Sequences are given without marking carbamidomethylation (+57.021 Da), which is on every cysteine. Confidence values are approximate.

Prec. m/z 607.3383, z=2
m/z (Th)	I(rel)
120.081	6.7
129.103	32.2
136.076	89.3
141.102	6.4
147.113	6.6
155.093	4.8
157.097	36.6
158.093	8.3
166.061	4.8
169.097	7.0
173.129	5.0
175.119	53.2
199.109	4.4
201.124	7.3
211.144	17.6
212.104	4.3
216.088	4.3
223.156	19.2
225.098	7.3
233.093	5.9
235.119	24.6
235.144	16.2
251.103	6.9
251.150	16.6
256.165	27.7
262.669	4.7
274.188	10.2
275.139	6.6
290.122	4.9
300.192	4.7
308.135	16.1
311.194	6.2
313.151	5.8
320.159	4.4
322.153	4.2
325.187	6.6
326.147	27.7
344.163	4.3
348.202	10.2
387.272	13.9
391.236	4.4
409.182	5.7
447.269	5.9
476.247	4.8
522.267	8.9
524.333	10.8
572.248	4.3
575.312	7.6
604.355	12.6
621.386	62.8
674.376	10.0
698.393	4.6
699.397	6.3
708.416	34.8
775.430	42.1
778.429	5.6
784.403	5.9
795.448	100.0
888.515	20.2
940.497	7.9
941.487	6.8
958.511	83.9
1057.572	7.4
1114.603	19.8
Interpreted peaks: 175.119: y1+; 274.188: y2+; 387.272: y3+; 524.333: y4+; 621.386: y5+; 311.194: y5++; 708.416: y6+; 795.448: y7+; 958.511: y8+; 1057.572: y9+; 1114.603: y10+; 157.097: b2+; 256.165: b3+; 940.497: b9+; 158.093: y1-NH3+; 604.355: y5-NH3+; 778.429: y7-NH3+; 941.487: y8-NH3+; 129.103: a2+; 223.156: internal HL-CO; 233.093: internal YS-H2O; 235.119: internal PH; 251.103: internal YS; 251.150: internal HL; 320.159: internal GVY; 322.153: internal SPH; 348.202: internal PHL; 409.182: internal SSPH; 447.269: internal PHLV; 136.076: imm(Y)
Proposed sequence: VGVYSSPHLVR [0.99]
PTMs: none
Formula: C55H88N16O15
Theoretical neutral mass: 1212.6615 Da
Explained intensity: 71%
From protein: Dihydrofolate synthase/folylpolyglutamate synthase (folC, B4EZF4)
Observed mass: 1212.662 Da
Order not shown by the fragments: none
Another precursor seems to contribute: TSHITVVVSDR/2 at m/z 607.33, with 326.147: b3+; 476.247: y4+; 575.312: y5+; 775.430: y7+; 888.515: y8+

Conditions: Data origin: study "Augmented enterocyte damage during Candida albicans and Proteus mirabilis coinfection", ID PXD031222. Organisms in this study: Candida albicans and Proteus mirabilis HI4320. The sample: strain: HI4320; medium: KBM cell culture medium; treatment: none (unconditioned medium); time: 5 h. The sample was digested using trypsin. For these measurements the instrument was Q Exactive HF.